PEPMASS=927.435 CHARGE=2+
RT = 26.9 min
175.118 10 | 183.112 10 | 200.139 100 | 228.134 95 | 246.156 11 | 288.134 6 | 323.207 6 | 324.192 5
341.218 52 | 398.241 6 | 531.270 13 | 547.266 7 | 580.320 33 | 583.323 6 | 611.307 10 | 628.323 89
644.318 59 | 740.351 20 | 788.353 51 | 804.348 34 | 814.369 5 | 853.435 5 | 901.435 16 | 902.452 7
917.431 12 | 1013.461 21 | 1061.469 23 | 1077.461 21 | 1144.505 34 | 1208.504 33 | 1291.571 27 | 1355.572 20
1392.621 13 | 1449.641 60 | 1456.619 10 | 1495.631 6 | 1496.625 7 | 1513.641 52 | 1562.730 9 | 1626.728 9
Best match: NLIGTFM(+15.99)C(+57.02)IC(+57.02)PPGMAR (confidence 98%)
Explained intensity: 75%
Bonds covered: 12 of 15
Taxon: Homo sapiens
Observed mass: 1852.855 Da
Order taken from the database: N1-L2, P12-M14
Matched peaks: 175.118 = y1 | 200.139 = a2 | 228.134 = b2 | 246.156 = y2 | 323.207 = b3-H2O | 324.192 = b3-NH3 | 341.218 = b3 | 398.241 = b4 | 531.270 = y5 | 628.323 = y6 | 788.353 = y7 | 901.435 = y8 | 1061.469 = y9 | 1144.505 = y10-CH4SO | 1208.504 = y10 | 1291.571 = y11-CH4SO | 1355.572 = y11 | 1392.621 = y12-CH4SO | 1449.641 = y13-CH4SO | 1456.619 = y12 | 1495.631 = y13-H2O | 1496.625 = y13-NH3 | 1513.641 = y13 | 1562.730 = y14-CH4SO | 1626.728 = y14

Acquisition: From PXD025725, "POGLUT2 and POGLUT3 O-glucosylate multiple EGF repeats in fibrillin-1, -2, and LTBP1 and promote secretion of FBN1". The specimen is from Homo sapiens. The sample: strain: HEK293T; material: recombinant protein purified from conditioned medium; genotype: wild type; protein: FBN2 C-terminal fragment. Digestion was done with trypsin. Peptides were fragmented with HCD and the spectra were recorded on Q Exactive.